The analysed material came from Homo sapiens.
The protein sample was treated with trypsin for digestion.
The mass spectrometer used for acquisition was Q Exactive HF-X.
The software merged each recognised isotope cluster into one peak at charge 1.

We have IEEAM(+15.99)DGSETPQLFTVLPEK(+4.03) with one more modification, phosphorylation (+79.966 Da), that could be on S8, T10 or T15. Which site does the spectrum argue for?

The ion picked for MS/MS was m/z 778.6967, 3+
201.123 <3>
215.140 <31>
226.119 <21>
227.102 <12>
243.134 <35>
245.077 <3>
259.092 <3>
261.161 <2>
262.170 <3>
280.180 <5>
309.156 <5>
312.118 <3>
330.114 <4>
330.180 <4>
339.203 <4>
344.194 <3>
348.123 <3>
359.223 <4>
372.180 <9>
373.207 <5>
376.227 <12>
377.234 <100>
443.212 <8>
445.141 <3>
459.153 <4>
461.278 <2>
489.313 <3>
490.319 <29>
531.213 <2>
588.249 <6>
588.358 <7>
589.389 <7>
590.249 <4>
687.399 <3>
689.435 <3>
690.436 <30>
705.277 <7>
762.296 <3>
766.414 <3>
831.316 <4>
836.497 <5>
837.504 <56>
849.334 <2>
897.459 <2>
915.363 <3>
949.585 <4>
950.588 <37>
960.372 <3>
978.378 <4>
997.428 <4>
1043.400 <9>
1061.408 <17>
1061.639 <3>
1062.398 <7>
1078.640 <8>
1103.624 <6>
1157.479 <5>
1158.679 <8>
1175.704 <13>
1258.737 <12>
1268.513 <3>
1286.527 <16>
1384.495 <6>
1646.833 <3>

It sits on T10: IEEAM(+15.99)DGSET(+79.97)PQLFTVLPEK(+4.03). Compatible with b(8) at 849.334 and b(9) at 978.378: T10. Not compatible: S8. y(6) at 690.436, y(7) at 837.504 and y(8) at 950.588 will fit T10 but will not fit T15.

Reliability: 95%
Fragment matches: 280.180 (y(2)) | 377.234 (y(3)) | 490.319 (y(4)) | 589.389 (y(5)) | 690.436 (y(6)) | 837.504 (y(7)) | 950.588 (y(8)) | 1078.640 (y(9)) | 1175.704 (y(10)) | 588.358 (y(10)(2+)) | 243.134 (b(2)) | 372.180 (b(3)) | 443.212 (b(4)) | 590.249 (b(5)) | 705.277 (b(6)) | 762.296 (b(7)) | 849.334 (b(8)) | 978.378 (b(9)) | 1384.495 (b(12)) | 262.170 (y(2)-H2O) | 359.223 (y(3)-H2O) | 1158.679 (y(10)-NH3) | 1258.737 (y(11)-H3PO4) | 766.414 (y(14)-H3PO4(2+)) | 1646.833 (y(15)-H3PO4) | 897.459 (y(16)-H3PO4(2+)) | 831.316 (b(8)-H2O) | 960.372 (b(9)-H2O) | 1061.408 (b(10)-H3PO4) | 1286.527 (b(12)-H3PO4) | 215.140 (a(2)) | 201.123 (int(TV)) | 226.119 (int(PQ)) | 227.102 (int(PE)) | 259.092 (int(EE)) | 261.161 (int(LF)) | 330.114 (int(EAM(+15.99)-H2O)) | 339.203 (int(PQL)) | 348.123 (int(EAM(+15.99))) | 461.278 (int(LFTV))